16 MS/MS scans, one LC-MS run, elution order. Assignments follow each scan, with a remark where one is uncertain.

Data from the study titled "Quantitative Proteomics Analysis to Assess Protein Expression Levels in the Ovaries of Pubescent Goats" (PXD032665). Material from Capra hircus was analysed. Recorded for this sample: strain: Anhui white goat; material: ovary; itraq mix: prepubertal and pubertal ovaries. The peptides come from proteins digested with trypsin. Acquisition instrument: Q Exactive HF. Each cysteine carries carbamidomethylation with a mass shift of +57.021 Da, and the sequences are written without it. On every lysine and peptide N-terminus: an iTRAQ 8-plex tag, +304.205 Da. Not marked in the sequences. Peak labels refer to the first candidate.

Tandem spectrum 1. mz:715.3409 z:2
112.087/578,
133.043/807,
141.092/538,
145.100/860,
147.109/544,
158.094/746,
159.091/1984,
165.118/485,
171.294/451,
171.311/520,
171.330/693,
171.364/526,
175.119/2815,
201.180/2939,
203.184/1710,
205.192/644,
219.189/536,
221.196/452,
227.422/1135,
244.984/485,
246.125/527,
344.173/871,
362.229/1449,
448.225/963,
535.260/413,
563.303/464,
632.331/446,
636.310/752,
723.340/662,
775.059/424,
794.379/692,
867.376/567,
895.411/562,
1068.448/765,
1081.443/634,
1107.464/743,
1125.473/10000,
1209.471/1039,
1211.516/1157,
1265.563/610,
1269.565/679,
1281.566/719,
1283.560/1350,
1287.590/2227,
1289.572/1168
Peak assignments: 175.12 y1; 448.23 y3; 535.26 y4; 636.31 y5; 867.38 y7; 1068.45 y10; 362.23 b1; 563.30 b4; 723.34 b5; 794.38 b6; 895.41 b7; 158.09 y1-NH3; 344.17 y2-NH3; 112.09 imm. R-NH3; 133.04 imm. C(cam); 159.09 imm. W
Top candidate: GGGSCATSSWR, 0.99

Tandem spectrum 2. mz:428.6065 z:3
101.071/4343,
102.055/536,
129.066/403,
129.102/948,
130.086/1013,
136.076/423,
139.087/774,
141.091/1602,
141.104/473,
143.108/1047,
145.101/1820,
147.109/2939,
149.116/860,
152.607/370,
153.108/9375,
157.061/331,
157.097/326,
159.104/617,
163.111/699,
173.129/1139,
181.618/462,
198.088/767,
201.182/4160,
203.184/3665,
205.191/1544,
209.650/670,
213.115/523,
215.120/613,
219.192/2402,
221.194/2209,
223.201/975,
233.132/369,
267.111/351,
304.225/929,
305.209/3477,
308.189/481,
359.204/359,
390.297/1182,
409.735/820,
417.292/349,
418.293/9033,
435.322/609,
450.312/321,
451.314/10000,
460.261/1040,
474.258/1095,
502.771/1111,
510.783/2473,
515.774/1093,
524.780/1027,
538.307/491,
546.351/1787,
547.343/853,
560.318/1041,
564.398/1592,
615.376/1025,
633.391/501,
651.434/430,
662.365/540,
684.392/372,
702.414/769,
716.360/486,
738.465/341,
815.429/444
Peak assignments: 451.31 y1; 564.40 y2; 651.43 y3; 738.47 y4; 546.35 b3; 633.39 b4; 615.38 b4-H2O; 702.41 b5-H2O; 305.21 intact tag
Top candidate: AGLSSLK, 0.95

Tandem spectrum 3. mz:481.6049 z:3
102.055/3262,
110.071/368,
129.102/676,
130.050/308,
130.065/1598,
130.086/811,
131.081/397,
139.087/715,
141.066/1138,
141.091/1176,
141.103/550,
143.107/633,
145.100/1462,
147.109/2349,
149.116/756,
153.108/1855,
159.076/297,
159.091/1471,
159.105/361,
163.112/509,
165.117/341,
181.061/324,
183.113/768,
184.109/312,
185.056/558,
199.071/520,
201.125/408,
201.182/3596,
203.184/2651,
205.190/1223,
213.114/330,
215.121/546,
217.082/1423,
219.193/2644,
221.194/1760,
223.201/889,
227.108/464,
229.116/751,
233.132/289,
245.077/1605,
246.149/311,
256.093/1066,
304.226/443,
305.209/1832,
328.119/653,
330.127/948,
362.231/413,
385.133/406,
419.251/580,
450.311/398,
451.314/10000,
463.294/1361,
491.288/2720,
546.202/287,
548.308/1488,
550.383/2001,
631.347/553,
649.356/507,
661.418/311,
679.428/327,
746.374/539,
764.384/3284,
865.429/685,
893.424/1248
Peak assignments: 451.31 y1; 550.38 y2; 679.43 y3; 491.29 b1; 548.31 b2; 649.36 b3; 764.38 b4; 893.42 b5; 661.42 y3-H2O; 631.35 b3-H2O; 746.37 b4-H2O; 463.29 a1; 865.43 a5; 102.06 imm. E; 159.09 imm. W; 305.21 intact tag
Top candidate: WGTDEVK, 0.99

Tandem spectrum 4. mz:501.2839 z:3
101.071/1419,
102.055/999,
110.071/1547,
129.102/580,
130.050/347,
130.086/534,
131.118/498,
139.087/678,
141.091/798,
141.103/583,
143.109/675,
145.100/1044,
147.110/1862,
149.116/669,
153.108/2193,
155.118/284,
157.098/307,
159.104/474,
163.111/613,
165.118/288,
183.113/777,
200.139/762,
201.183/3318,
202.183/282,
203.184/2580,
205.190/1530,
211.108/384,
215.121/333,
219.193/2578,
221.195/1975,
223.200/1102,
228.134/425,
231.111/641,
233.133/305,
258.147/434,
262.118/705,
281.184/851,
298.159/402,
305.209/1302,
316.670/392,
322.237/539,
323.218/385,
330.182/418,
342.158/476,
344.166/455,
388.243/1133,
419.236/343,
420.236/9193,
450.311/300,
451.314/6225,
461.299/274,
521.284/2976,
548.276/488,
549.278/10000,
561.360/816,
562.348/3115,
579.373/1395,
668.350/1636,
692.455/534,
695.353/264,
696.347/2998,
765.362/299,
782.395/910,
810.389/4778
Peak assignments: 451.31 y1; 579.37 y2; 692.46 y3; 420.24 b1; 549.28 b2; 696.35 b3; 810.39 b4; 561.36 y2-H2O; 562.35 y2-NH3; 521.28 a2; 668.35 a3; 782.40 a4; 200.14 int(NL-CO); 228.13 int(NL); 262.12 int(FN); 101.07 imm. Q; 102.06 imm. E; 305.21 intact tag
Top candidate: DEFNLQK, 0.99

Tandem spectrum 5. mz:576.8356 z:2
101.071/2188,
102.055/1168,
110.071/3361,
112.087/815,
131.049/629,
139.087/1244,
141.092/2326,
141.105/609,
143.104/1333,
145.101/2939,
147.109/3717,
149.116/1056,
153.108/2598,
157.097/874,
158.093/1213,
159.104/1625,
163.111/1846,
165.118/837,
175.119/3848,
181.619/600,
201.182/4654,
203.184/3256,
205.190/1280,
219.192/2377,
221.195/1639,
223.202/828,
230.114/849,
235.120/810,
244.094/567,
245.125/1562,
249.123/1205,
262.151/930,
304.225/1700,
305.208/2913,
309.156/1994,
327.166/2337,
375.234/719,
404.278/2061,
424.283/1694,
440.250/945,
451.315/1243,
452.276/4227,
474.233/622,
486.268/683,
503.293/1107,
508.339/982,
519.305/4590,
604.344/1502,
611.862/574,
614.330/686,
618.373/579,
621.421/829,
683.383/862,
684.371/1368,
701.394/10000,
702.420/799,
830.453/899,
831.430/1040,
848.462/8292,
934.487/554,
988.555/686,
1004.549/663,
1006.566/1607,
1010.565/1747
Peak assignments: 175.12 y1; 262.15 y2; 375.23 y3; 503.29 y4; 604.34 y5; 701.39 y6; 452.28 b1; 158.09 y1-NH3; 245.13 y2-NH3; 486.27 y4-NH3; 683.38 y6-H2O; 684.37 y6-NH3; 424.28 a1; 309.16 int(PTQ-H2O); 327.17 int(PTQ); 440.25 int(PTQL); 101.07 imm. Q; 112.09 imm. R-NH3
Top candidate: FPTQLSR, 0.99

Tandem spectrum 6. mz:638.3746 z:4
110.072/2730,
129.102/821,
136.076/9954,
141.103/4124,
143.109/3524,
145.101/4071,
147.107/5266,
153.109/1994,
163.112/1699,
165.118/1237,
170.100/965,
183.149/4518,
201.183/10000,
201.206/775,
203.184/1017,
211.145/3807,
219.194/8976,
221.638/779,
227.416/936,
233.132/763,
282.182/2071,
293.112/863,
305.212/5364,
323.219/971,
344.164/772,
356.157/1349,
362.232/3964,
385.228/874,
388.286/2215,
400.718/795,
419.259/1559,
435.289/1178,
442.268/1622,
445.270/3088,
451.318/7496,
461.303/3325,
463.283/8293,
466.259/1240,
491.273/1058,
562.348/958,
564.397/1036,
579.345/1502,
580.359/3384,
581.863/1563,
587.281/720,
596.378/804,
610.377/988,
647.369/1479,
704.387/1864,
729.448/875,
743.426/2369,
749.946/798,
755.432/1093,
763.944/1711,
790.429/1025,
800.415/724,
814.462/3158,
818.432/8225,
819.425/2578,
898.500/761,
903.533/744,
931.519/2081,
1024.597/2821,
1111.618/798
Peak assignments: 451.32 y1; 580.36 y2; 743.43 y3; 814.46 y4; 1024.60 y6; 362.23 b1; 463.28 b2; 647.37 b4; 704.39 b5; 818.43 b6; 931.52 b7; 763.94 b9++; 562.35 y2-H2O; 445.27 b2-H2O; 800.42 b6-H2O; 755.43 b9-NH3++; 435.29 a2; 282.18 int(PLA); 356.16 int(PSGN); 136.08 imm. Y; 305.21 intact tag
Top candidate: GTPSGNLYKPLAYEK, 0.99

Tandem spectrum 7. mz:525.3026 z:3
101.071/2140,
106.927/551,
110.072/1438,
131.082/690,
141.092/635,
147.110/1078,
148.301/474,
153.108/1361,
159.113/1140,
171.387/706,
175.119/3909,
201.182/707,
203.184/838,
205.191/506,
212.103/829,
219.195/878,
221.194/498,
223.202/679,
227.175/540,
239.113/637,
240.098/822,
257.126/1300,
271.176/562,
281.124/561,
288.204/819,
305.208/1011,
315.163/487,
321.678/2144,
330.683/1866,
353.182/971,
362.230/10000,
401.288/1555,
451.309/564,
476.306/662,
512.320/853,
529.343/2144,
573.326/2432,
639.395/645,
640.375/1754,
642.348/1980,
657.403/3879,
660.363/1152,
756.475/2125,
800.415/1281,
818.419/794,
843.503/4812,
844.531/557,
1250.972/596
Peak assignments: 175.12 y1; 288.20 y2; 401.29 y3; 529.34 y4; 657.40 y5; 756.48 y6; 843.50 y7; 362.23 b1; 573.33 b3; 660.36 b4; 818.42 b6; 271.18 y2-NH3; 512.32 y4-NH3; 640.38 y5-NH3; 642.35 b4-H2O; 800.42 b6-H2O; 212.10 int(PN); 227.18 int(LI); 257.13 int(QQ); 101.07 imm. Q
Top candidate: GPNSASVQQLIR, 0.99

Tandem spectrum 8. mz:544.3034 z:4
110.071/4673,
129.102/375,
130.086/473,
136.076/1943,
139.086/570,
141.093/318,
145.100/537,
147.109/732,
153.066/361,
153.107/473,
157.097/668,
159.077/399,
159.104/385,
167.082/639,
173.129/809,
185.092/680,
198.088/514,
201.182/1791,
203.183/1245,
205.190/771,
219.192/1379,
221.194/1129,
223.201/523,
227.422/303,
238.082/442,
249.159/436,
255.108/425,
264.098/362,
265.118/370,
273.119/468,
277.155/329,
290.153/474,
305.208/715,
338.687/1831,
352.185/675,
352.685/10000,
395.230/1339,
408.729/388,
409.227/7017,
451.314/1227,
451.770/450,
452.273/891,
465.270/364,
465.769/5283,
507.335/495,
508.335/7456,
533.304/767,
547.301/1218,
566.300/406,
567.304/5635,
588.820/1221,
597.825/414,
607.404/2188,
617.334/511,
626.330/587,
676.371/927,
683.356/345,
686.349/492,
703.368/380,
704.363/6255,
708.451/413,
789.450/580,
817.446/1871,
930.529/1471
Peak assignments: 451.31 y1; 508.34 y2; 607.40 y3; 708.45 y4; 452.27 b1; 567.30 b2; 704.36 b3; 352.69 b3++; 817.45 b4; 409.23 b4++; 930.53 b5; 465.77 b5++; 547.30 b6++; 597.83 b7++; 626.33 b8++; 683.36 b9++; 686.35 b3-H2O; 588.82 b7-H2O++; 617.33 b8-H2O++; 676.37 a3; 789.45 a4; 129.10 int(VG-CO); 157.10 int(VG); 159.08 int(TG); 249.16 int(LY-CO); 255.11 int(TGN-H2O); 265.12 int(YT); 273.12 int(TGN); 277.16 int(LY); 110.07 imm. H; 136.08 imm. Y; 305.21 intact tag
Top candidate: FDHILYTGNTTVGK, 0.99

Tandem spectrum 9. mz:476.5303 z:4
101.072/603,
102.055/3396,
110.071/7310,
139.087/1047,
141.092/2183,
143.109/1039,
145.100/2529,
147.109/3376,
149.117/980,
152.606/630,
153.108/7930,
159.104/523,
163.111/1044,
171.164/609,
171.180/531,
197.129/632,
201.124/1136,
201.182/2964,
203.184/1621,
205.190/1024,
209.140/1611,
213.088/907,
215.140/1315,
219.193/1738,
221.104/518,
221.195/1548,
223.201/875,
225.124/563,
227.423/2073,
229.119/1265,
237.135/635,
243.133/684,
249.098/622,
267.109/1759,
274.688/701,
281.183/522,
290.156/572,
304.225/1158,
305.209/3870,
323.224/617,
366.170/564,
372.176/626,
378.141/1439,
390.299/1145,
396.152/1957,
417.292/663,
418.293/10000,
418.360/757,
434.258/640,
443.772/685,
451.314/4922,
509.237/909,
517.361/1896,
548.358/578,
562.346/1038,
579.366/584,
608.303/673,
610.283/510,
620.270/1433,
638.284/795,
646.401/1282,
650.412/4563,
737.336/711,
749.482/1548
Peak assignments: 451.31 y1; 579.37 y2; 650.41 y3; 749.48 y4; 443.77 y5++; 418.29 b1; 517.36 b2; 646.40 b3; 562.35 y2-NH3; 390.30 a1; 372.18 int(ELE); 102.06 imm. E; 110.07 imm. H; 305.21 intact tag
Top candidate: IVELEEHVAQK, 0.99

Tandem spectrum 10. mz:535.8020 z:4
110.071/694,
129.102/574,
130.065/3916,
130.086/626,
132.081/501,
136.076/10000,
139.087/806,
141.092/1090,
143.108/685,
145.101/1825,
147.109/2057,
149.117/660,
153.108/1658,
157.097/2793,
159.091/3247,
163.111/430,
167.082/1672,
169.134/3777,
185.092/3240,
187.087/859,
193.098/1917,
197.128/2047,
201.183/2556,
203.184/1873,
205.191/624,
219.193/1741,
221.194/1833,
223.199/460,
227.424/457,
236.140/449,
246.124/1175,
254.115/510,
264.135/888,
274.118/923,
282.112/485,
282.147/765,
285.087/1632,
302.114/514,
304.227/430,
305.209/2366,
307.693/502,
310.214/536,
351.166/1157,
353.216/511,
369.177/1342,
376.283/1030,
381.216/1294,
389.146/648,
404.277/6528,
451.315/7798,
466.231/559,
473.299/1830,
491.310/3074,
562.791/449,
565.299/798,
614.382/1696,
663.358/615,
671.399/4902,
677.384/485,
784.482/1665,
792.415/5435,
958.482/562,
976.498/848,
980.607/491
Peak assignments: 451.32 y1; 614.38 y2; 307.69 y2++; 671.40 y3; 784.48 y4; 980.61 y6; 404.28 b1; 491.31 b2; 677.38 b3; 792.42 b4; 976.50 b6; 473.30 b2-H2O; 958.48 b6-H2O; 376.28 a1; 157.10 int(PS-CO); 167.08 int(PS-H2O); 169.13 int(PV-CO); 185.09 int(PS); 197.13 int(PV); 246.12 int(SW-CO); 274.12 int(SW); 302.11 int(WD); 369.18 int(PSPS); 389.15 int(SWD); 466.23 int(PSPSP); 565.30 int(PSPSPV); 136.08 imm. Y; 159.09 imm. W; 305.21 intact tag
Top candidate: VSWDPSPSPVLGYK, 0.99

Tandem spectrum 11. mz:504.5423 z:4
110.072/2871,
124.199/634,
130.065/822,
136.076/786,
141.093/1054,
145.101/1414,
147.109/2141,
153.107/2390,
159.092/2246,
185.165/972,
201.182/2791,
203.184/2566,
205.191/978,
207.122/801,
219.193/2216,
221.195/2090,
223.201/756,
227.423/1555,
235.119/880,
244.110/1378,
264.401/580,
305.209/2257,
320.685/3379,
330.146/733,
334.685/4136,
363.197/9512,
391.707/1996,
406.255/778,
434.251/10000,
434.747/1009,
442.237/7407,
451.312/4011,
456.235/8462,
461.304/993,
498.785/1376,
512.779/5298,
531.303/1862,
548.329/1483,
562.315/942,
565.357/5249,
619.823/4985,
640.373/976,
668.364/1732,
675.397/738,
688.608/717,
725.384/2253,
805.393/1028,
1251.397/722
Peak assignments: 451.31 y1; 565.36 y2; 434.25 b1; 531.30 b2; 668.36 b3; 334.69 b3++; 725.38 b4; 363.20 b4++; 456.24 b5++; 512.78 b6++; 562.32 b7++; 619.82 b8++; 548.33 y2-NH3; 406.26 a1; 640.37 a3; 207.12 int(PH-CO); 235.12 int(PH); 110.07 imm. H; 159.09 imm. W; 305.21 intact tag
Top candidate: EPHGWLVDLVNK, 0.99

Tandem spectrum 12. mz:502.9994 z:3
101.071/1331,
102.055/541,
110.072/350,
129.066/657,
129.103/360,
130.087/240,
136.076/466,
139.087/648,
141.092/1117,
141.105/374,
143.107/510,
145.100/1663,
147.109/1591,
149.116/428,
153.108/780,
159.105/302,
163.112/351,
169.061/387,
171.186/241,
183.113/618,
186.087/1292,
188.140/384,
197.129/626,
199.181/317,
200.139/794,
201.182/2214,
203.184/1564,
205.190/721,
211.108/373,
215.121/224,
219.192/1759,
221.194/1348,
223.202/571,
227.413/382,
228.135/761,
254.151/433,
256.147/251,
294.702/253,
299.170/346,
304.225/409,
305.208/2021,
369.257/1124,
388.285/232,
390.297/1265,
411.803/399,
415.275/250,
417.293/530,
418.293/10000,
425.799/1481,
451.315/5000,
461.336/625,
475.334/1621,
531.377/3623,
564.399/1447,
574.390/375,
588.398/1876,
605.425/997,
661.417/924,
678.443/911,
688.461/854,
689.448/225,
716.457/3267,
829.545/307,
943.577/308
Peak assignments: 451.32 y1; 564.40 y2; 678.44 y3; 418.29 b1; 531.38 b2; 588.40 b3; 716.46 b4; 829.55 b5; 943.58 b6; 661.42 y3-NH3; 390.30 a1; 688.46 a4; 186.09 int(GQ); 299.17 int(IGQ); 101.07 imm. Q; 305.21 intact tag
Top candidate: LIGQLNIK, 0.50; else LIGQLNLK, 0.50
I/L variants: identical fragment masses.

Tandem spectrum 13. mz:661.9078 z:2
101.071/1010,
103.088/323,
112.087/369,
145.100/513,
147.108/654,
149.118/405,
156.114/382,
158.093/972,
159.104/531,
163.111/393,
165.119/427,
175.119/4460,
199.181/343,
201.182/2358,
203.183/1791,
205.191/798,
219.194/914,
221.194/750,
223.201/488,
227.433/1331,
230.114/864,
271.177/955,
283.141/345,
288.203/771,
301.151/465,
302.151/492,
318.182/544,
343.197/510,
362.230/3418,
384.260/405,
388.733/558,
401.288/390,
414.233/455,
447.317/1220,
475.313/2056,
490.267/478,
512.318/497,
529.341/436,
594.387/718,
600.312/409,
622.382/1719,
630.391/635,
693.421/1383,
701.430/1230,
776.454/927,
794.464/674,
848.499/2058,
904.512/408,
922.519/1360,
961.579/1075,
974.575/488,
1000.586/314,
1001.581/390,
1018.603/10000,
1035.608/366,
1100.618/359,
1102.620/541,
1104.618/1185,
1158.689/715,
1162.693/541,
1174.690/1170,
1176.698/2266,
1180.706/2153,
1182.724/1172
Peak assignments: 175.12 y1; 288.20 y2; 401.29 y3; 529.34 y4; 630.39 y5; 701.43 y6; 848.50 y7; 961.58 y8; 362.23 b1; 475.31 b2; 622.38 b3; 693.42 b4; 794.46 b5; 922.52 b6; 1035.61 b7; 158.09 y1-NH3; 271.18 y2-NH3; 384.26 y3-NH3; 512.32 y4-NH3; 776.45 b5-H2O; 904.51 b6-H2O; 1018.60 b7-NH3; 447.32 a2; 594.39 a3; 230.11 int(TQ); 283.14 int(ATQ-H2O); 301.15 int(ATQ); 343.20 int(TQL); 414.23 int(ATQL); 101.07 imm. Q; 112.09 imm. R-NH3
Top candidate: GLFATQLIR, 0.99

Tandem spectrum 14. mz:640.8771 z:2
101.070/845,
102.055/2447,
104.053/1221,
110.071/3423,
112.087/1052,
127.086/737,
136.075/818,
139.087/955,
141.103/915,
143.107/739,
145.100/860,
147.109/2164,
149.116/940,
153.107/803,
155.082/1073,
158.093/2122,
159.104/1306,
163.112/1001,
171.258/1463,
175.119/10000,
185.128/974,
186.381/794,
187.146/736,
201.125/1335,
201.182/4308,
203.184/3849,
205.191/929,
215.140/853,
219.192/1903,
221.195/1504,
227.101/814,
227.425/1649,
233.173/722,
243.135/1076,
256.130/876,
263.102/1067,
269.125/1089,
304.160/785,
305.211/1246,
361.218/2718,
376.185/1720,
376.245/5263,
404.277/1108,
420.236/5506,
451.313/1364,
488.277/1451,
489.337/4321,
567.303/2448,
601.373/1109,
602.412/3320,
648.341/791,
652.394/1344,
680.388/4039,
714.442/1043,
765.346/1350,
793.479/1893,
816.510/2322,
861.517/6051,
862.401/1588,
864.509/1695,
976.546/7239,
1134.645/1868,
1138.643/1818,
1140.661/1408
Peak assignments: 175.12 y1; 304.16 y2; 488.28 y4; 601.37 y5; 714.44 y6; 861.52 y7; 420.24 b1; 567.30 b2; 680.39 b3; 793.48 b4; 864.51 b5; 158.09 y1-NH3; 652.39 a3; 102.06 imm. E; 112.09 imm. R-NH3; 305.21 intact tag
Top candidate: DFILALER, 0.95
Probable co-eluting peptide: AILVDLEPGTMDSVR, charge 3, m/z 640.68; its peaks: 361.22 y3; 602.41 b3; 816.51 b5; 862.40 y8

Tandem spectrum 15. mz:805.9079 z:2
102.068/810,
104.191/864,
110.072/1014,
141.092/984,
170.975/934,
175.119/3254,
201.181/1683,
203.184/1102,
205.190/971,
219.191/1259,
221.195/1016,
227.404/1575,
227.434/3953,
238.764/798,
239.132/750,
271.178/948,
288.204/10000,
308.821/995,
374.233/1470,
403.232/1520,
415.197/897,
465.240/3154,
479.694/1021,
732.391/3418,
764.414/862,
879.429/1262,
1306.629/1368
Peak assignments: 175.12 y1; 288.20 y2; 403.23 y3; 732.39 y6; 465.24 b1; 764.41 b3; 879.43 b4; 271.18 y2-NH3; 415.20 int(IWD)
Top candidate: CIWDLTDDLR, 0.99

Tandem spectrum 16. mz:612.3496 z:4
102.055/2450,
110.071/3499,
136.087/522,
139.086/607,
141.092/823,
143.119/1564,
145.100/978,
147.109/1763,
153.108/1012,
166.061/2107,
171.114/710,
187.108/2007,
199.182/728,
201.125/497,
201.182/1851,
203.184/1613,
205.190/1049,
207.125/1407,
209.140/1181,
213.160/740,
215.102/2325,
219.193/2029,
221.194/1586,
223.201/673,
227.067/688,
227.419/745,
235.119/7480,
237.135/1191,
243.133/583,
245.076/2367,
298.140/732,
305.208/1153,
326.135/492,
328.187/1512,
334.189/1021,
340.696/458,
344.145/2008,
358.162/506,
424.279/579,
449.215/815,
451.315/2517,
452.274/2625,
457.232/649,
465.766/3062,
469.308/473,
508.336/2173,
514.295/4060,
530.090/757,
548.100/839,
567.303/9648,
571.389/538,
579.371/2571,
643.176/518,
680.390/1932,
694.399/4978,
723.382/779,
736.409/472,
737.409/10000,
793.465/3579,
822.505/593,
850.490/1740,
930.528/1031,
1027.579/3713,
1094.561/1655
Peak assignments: 451.32 y1; 508.34 y2; 579.37 y3; 694.40 y4; 793.47 y5; 930.53 y6; 465.77 y6++; 1027.58 y7; 514.30 y7++; 452.27 b1; 567.30 b2; 680.39 b3; 737.41 b4; 850.49 b5; 1094.56 b7; 424.28 a1; 187.11 int(DV-CO); 207.13 int(PH-CO); 213.16 int(VL); 215.10 int(DV); 235.12 int(PH); 243.13 int(LE); 245.08 int(ED); 326.14 int(EDV-H2O); 328.19 int(DVL); 344.15 int(EDV); 102.06 imm. E; 110.07 imm. H; 305.21 intact tag
Top candidate: FDLGLEDVLIPHVDAGK, 0.99